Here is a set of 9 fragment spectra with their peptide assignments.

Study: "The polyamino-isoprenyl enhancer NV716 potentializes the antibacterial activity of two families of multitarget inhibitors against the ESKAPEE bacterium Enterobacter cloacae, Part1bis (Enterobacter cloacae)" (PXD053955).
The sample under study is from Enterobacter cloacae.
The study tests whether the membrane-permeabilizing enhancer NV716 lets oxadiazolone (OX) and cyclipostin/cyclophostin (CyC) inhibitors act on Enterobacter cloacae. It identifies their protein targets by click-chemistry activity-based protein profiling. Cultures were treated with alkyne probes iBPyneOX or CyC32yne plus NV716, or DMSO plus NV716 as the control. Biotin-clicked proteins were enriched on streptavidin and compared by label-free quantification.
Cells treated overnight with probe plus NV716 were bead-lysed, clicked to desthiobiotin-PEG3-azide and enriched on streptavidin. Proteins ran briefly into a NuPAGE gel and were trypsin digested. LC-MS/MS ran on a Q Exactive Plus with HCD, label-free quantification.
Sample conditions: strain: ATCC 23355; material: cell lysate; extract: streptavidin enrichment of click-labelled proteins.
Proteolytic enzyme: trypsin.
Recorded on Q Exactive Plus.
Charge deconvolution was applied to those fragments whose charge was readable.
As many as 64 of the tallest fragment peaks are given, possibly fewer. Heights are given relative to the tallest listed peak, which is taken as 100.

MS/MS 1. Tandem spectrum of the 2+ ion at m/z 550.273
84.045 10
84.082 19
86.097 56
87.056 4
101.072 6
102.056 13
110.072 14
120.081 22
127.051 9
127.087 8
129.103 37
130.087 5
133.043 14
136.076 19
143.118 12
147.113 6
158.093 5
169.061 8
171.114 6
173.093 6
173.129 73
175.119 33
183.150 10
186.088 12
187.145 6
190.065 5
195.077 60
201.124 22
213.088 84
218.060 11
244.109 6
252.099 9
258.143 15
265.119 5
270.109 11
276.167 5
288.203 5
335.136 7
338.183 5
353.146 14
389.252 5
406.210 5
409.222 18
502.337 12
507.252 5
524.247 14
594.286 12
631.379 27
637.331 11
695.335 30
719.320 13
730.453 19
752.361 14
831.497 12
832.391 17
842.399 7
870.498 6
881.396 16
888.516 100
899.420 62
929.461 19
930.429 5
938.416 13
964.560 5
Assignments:
86.10	immonium L/I
120.08	immonium F
158.09	y1-NH3
173.13	a2
175.12	y1
201.12	b2
258.14	b3
507.25	y5
594.29	y6
695.34	y7
842.40	y8
881.40	y9-H2O
899.42	y9
Best match: SIGFTSSSTGR - near certain, 99%
Mods: none

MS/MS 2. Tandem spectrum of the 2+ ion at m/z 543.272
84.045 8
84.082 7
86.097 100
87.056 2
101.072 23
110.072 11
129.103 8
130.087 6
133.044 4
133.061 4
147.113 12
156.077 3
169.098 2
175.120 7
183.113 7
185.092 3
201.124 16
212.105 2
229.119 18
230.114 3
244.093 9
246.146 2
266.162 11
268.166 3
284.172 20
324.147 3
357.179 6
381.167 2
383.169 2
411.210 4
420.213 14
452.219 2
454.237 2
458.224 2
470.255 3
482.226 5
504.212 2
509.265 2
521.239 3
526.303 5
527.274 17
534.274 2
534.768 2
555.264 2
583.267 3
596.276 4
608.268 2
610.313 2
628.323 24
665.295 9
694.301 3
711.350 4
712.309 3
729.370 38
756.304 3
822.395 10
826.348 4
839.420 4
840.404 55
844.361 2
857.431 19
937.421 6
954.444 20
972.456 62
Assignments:
84.05	immonium Q-NH3
84.08	immonium K-NH3
86.10	immonium L/I
101.07	immonium Q
110.07	immonium H
129.10	y1-H2O
130.09	y1-NH3
147.11	y1
201.12	a2
212.11	internal QT-H2O
229.12	b2
230.11	internal QT
244.09	internal DQ
266.16	y2-H2O
284.17	y2
324.15	internal WH
357.18	b3
381.17	internal GWH
420.21	y7-H2O++
458.22	b4
470.26	y3
509.27	y4-H2O
527.27	y4
534.27	precursor-H2O++
610.31	y5-H2O
628.32	y5
729.37	y6
839.42	y7-H2O
840.40	y7-NH3
857.43	y7
954.44	y8-H2O
972.46	y8
Best match: IDQTTGWHK - near certain, 99%
Mods: none

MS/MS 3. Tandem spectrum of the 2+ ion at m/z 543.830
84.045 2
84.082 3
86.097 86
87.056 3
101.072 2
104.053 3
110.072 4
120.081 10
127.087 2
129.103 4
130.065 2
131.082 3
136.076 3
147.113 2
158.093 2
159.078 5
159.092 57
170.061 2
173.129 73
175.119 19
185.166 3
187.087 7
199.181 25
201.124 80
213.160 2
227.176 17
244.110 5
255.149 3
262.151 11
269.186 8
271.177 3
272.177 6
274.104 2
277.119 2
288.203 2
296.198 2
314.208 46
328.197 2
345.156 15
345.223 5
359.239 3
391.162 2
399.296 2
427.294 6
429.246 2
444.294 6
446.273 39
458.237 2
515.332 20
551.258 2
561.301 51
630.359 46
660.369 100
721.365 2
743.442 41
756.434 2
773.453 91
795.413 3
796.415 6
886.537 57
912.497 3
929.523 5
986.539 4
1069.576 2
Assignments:
86.10	immonium L/I
131.08	internal SA-CO
158.09	y1-NH3
159.08	internal SA
173.13	a2
175.12	y1
185.17	internal LV-CO
199.18	internal LL-CO
201.12	b2
213.16	internal LV
227.18	internal LL
271.18	y2-NH3
274.10	internal DSA
288.20	y2
296.20	b3-H2O
314.21	b3
359.24	y3
399.30	a4
427.29	b4
429.25	y4-NH3
446.27	y4
561.30	y5
660.37	y6
756.43	y7-NH3
773.45	y7
886.54	y8
Best match: SLLLVDSALR - near certain, 99%
Mods: none

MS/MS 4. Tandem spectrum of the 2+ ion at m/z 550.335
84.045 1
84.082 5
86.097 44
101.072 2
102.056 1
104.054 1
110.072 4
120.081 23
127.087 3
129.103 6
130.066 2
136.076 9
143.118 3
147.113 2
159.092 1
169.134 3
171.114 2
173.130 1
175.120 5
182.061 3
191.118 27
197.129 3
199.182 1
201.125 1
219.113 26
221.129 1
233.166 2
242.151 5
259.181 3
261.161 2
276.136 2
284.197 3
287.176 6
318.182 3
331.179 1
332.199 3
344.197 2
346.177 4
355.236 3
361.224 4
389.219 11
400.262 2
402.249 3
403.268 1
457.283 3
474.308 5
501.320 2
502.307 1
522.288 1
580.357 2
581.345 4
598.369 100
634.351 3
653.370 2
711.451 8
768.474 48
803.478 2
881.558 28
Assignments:
86.10	immonium L/I
120.08	immonium F
143.12	internal LG-CO
169.13	internal PV-CO
171.11	internal LG
175.12	y1
191.12	a2
197.13	internal PV
219.11	b2
233.17	internal FL-CO
261.16	internal FL
284.20	internal LGL
318.18	internal FLG
332.20	b3
361.22	a4
389.22	b4
402.25	y4
474.31	a5
501.32	y5
502.31	b5
581.35	b6-H2O
598.37	y6
711.45	y7
768.47	y8
881.56	y9
Best match: AFLGLPVGGIR - near certain, 99%
Mods: none
Protein's organism: Enterobacter cloacae

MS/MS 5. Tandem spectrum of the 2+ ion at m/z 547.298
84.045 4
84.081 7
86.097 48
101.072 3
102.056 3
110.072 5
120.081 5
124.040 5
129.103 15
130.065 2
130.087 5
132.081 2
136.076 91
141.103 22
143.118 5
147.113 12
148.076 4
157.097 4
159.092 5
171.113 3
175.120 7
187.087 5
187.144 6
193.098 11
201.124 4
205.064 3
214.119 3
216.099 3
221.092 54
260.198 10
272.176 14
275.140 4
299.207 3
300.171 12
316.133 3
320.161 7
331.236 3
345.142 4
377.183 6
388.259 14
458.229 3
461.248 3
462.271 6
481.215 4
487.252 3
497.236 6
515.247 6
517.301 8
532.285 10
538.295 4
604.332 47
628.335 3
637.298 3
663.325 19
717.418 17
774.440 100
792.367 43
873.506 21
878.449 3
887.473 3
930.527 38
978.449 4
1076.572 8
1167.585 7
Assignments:
84.05	immonium E-H2O
84.08	immonium K-NH3
86.10	immonium L/I
102.06	immonium E
129.10	y1-H2O
130.09	y1-NH3
136.08	immonium Y
143.12	internal GI-CO
147.11	y1
157.10	internal GV
171.11	internal GI
193.10	a2
201.12	internal IS
214.12	internal GVG
221.09	b2
260.20	y2
320.16	b3
331.24	y3
345.14	internal SEGA
377.18	b4
388.26	y4
517.30	y5
538.30	precursor-H2O++
604.33	y6
717.42	y7
774.44	y8
873.51	y9
930.53	y10
Best match: YGVGISEGALK - near certain, 99%
Mods: none
Protein's organism: Enterobacter cloacae

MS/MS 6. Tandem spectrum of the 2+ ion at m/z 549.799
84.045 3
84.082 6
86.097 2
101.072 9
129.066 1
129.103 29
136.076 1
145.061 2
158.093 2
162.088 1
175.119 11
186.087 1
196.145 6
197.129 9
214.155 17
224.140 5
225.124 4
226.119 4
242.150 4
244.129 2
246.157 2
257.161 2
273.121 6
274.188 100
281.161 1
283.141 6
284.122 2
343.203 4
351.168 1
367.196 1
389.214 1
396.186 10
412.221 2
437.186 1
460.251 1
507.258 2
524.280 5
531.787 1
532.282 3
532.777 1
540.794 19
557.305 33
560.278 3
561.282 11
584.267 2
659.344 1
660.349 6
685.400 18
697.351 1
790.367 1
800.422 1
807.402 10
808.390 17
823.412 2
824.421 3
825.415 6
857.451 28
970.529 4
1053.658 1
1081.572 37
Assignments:
84.05	immonium Q-NH3
84.08	immonium K-NH3
86.10	immonium L/I
101.07	a1
158.09	y1-NH3
175.12	y1
214.16	a2
224.14	b2-H2O
225.12	b2-NH3
242.15	b2
244.13	internal DK
257.16	y2-NH3
274.19	y2
281.16	b3-H2O
343.20	y6++
389.21	y3
396.19	b4-H2O
412.22	internal DKPA
460.25	y4
524.28	b5-H2O
540.79	precursor-H2O++
557.31	y5
685.40	y6
800.42	y7
807.40	b8-H2O
808.39	b8-NH3
825.42	b8
857.45	y8
970.53	y9
Best match: QLGDKPADVR - near certain, 99%
Mods: none
Protein's organism: Enterobacter cloacae

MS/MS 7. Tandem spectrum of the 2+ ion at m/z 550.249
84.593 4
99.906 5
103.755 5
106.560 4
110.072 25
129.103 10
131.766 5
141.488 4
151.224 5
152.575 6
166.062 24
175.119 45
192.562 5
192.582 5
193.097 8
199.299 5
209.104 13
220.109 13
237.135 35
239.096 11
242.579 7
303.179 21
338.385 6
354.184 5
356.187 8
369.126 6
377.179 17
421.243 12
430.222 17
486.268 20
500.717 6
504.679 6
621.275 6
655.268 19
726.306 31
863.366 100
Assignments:
110.07	immonium H
175.12	y1
209.10	internal HA
237.14	b2
356.19	b3-H2O
377.18	y3
500.72	y8++
655.27	y5
726.31	y6
863.37	y7
Best match: VHHAYDSDR - near certain, 99%
Mods: none

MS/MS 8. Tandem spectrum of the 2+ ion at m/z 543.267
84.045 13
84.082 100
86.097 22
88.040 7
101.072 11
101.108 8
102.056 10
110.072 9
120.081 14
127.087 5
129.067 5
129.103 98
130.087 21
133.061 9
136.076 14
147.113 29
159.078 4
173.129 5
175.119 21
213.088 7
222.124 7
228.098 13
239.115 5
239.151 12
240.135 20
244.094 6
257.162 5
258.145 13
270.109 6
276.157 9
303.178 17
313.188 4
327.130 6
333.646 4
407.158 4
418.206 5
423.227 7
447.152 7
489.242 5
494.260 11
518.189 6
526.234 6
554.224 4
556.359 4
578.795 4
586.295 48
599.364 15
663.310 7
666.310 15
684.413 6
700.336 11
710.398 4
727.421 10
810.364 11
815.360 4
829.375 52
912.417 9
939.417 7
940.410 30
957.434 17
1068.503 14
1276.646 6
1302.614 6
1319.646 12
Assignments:
84.05	immonium E-H2O
84.08	immonium K-NH3
88.04	immonium D
101.07	immonium Q
101.11	a1
102.06	immonium E
120.08	immonium F
129.10	y1-H2O
130.09	y1-NH3
136.08	immonium Y
147.11	y1
239.15	b2-H2O
240.14	b2-NH3
244.09	internal GDA
257.16	b2
258.15	y2-H2O
276.16	y2
407.16	internal YGDA
423.23	y3
494.26	y4
663.31	b6
666.31	y6
829.38	y7
939.42	b8
940.41	y8-NH3
957.43	y8
Best match: KQYGDAFEK - near certain, 99%
Mods: none

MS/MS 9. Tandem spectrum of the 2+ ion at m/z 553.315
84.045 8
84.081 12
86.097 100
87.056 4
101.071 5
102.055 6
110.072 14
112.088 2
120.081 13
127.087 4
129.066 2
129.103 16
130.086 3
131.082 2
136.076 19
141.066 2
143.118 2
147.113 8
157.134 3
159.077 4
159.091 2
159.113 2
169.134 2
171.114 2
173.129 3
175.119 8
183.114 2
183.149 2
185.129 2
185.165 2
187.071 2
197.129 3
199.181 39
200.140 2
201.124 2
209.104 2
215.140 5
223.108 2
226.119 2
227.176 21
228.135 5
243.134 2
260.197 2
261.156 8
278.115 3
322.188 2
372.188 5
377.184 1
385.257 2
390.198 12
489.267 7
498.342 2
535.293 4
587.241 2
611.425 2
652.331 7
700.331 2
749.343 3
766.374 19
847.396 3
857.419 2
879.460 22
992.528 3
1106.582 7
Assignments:
84.05	immonium E-H2O
84.08	immonium K-NH3
86.10	immonium L/I
87.06	immonium N
102.06	immonium E
129.10	y1-H2O
130.09	y1-NH3
136.08	immonium Y
147.11	y1
199.18	a2
200.14	internal IN-CO
227.18	b2
228.14	internal IN
261.16	y2
278.12	internal NY
372.19	y3-H2O
377.18	internal NYV
390.20	y3
489.27	y4
652.33	y5
749.34	y6-NH3
766.37	y6
879.46	y7
Best match: LLINYVENK - near certain, 99%
Mods: none
Protein's organism: Enterobacter cloacae